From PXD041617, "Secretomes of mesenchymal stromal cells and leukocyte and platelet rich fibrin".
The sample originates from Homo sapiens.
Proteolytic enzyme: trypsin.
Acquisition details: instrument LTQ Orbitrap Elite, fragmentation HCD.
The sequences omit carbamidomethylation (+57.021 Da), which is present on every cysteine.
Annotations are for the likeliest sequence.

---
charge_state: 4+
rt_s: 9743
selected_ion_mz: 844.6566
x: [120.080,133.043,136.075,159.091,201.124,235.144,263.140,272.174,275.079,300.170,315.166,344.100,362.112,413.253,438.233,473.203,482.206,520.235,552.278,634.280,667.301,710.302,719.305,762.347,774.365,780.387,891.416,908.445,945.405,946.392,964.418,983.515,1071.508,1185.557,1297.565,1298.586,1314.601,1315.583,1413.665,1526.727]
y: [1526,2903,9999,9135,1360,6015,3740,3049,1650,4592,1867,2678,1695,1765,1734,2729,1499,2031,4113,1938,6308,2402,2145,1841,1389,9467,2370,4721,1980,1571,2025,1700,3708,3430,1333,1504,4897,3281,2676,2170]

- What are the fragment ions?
  y4 (438.233), y5 (552.278), y6 (667.301), y7 (780.387), y8 (908.445), y9 (1071.508), y10 (1185.557), y11 (1314.601), y12 (1413.665), y13 (1526.727), b2 (263.140), b4 (520.235), b5 (634.280), b6 (762.347), y8-17 (891.416), y11-17 (1297.565), b8-18 (945.405), b8-17 (946.392), a2 (235.144), internal-SI (201.124), internal-LW-28 (272.174), internal-CN (275.079), internal-LW (300.170), internal-NSI (315.166), internal-CNS-18 (344.100), internal-CNS (362.112), internal-LLW (413.253), imm F (120.080), imm C(cam) (133.043), imm Y (136.075), imm W (159.091)

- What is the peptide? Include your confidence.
  YVEQNQNSICNSLLWLVENYQLDNGSFK
Posterior probability: 0.99

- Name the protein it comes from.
  Complement C5 (C5, P01031), residues 1092 to 1119.